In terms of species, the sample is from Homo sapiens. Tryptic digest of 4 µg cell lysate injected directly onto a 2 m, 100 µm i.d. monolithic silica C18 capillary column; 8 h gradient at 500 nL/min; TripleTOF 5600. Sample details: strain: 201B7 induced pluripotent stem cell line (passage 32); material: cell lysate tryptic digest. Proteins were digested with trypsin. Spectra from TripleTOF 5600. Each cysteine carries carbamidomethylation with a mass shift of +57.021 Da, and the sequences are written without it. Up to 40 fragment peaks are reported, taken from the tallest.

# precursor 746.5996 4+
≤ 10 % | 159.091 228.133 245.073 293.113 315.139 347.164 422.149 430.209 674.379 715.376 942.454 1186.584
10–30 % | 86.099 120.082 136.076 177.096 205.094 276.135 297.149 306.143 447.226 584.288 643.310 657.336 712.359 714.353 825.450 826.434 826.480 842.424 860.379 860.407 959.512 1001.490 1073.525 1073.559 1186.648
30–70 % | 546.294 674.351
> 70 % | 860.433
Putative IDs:
1. GFTPAQFQAALDEYEELNVWQVNASR (0.90)
Chemical formula: C134H195N35O43
Error: -15.2 ppm
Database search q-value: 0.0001
From protein: DNA replication licensing factor MCM7 (MCM7, P33993)
Residues: 688-713
Species: Homo sapiens
Measured neutral mass: 2982.369 Da
Annotation:
447.23: y4
546.29: y5
674.35: y6
860.43: y7
959.51: y8
1073.56: y9
1186.65: y10
205.09: b2
306.14: b3
430.21: y4-NH3
657.34: y6-NH3
842.42: y7-H2O
714.35: y12-NH3^2
584.29: b6-H2O
860.41: b8-NH3
1001.49: b10-H2O
228.13: int(LN)
245.07: int(DE)
276.14: int(QF)
293.11: int(EY)
86.10: imm L/I
120.08: imm F
136.08: imm Y
159.09: imm W